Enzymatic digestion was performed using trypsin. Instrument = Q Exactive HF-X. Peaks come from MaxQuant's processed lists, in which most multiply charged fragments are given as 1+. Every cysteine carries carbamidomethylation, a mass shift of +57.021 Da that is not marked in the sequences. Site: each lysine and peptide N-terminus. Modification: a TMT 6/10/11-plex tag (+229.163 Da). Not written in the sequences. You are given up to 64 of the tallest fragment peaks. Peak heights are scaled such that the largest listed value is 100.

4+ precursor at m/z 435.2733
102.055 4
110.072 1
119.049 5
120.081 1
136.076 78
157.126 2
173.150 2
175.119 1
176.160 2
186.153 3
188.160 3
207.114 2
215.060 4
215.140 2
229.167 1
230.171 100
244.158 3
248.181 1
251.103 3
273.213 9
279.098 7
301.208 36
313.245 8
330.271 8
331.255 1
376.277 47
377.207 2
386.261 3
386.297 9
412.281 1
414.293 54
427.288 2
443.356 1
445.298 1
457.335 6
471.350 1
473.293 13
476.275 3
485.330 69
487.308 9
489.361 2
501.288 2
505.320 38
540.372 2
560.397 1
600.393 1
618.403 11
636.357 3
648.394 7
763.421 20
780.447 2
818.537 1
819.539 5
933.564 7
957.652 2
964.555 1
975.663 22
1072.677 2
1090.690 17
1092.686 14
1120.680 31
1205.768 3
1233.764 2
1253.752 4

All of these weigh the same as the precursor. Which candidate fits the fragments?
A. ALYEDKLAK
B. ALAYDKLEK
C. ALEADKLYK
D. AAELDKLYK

Chosen: B (ALAYDKLEK).

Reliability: near certain, 99%
Fragment annotation: y1 = 376.277, y2 = 505.320, y3 = 618.403, y4 = 975.663, y5 = 1090.690, y6 = 1253.752, b1 = 301.208, b2 = 414.293, b3 = 485.330, b4 = 648.394, b5 = 763.421, b6 = 1120.680, b7 = 1233.764, y2-H2O = 487.308, y2-H2O++ = 244.158, y3-H2O = 600.393, y4-H2O = 957.652, y5-H2O = 1072.677, a1 = 273.213, a2 = 386.297, a3 = 457.335, a6 = 1092.686, a7 = 1205.768, internal-YD-CO = 251.103, internal-YD = 279.098, internal-KL-CO = 443.356, internal-DK-CO = 445.298, internal-KL = 471.350, internal-DK = 473.293, internal-YDK = 636.357, imm E = 102.055, imm Y = 136.076, cleaved tag = 230.171